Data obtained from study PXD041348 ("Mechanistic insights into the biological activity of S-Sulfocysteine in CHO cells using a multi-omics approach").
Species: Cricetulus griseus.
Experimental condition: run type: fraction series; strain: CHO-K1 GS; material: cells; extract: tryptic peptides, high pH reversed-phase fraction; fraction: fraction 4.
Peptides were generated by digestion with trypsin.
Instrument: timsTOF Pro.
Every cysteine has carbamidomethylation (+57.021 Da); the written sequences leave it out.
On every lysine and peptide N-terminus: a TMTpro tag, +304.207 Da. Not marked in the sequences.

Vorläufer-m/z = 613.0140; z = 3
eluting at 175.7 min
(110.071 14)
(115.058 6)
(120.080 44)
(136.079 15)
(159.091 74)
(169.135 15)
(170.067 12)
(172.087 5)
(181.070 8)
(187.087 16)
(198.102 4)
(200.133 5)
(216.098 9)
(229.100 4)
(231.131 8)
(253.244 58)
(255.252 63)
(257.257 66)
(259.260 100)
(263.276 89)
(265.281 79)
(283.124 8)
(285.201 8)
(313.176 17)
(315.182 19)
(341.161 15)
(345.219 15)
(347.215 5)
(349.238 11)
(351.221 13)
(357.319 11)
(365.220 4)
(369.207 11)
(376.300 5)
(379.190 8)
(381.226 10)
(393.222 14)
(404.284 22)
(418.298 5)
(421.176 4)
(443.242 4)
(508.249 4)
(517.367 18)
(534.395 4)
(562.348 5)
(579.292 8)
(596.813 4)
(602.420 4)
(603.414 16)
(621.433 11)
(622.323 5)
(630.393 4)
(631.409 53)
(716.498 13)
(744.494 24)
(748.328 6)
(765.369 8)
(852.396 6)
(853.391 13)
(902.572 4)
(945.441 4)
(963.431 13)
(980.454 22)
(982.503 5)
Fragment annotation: 393.222: y3+, 508.249: y4+, 579.292: y5+, 765.369: y6+, 852.396: y7+, 980.454: y8+, 404.284: b1+, 517.367: b2+, 631.409: b3+, 744.494: b4+, 748.328: y6-NH3+, 963.431: y8-NH3+, 603.414: a3+, 716.498: a4+, 120.080: immonium F, 159.091: immonium W
Sequence: VLNLIQSWADAFR - almost certain
Modified residues: only the fixed ones
Chemical formula: C79[13C]7H134N20[15N]2O22
Calculated mass: 1836.0219 Da
Error: -0.9 ppm
Share of listed intensity explained: 30%
Bond coverage: 10 of 12
From protein: Target of myb1 trafficking protein (Tom1, A0A8C2M512)
Neutral mass: 1836.020 Da